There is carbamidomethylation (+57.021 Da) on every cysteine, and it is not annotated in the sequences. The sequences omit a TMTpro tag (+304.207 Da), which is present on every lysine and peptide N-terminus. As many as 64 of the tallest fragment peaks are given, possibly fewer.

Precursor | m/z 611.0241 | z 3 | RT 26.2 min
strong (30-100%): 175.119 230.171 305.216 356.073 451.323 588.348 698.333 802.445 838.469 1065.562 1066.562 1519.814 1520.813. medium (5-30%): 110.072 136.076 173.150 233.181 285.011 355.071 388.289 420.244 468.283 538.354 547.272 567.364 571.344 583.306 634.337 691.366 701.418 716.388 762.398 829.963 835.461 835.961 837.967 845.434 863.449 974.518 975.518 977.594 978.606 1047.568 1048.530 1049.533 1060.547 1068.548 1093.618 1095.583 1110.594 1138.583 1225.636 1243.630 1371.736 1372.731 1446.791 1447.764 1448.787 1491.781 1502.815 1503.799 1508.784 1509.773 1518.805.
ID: YDDKYSK
Conf.: fairly confident
Modified residues: only the fixed ones; Chemical formula: C65[13C]21H134N12[15N]6O24; Matched intensity: 14%; Backbone bonds with an ion: 6 of 6; Protein: PiggyBac transposable element-derived protein 5 (Pgbd5, D3YZI9); Order not shown by the fragments: none
Peak assignments: 136.076 [imm. Y] | 305.216 [whole tag] | 451.323 [y1] | 468.283 [b1] | 538.354 [y2] | 567.364 [y4++] | 583.306 [b2] | 698.333 [b3] | 701.418 [y3]
Apparently also in the isolation window: DVDGATLAR, charge 2, m/z 611.34; its peaks: 175.119 [y1] | 588.348 [y6] | 634.337 [b3] | 762.398 [b5] | 802.445 [y8] | 863.449 [b6] | 1047.568 [b8]

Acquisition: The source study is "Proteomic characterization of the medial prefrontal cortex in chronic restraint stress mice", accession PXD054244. Taxonomy: Mus musculus. Peptides were generated by digestion with trypsin. Instrument for these spectra: Orbitrap Fusion Lumos.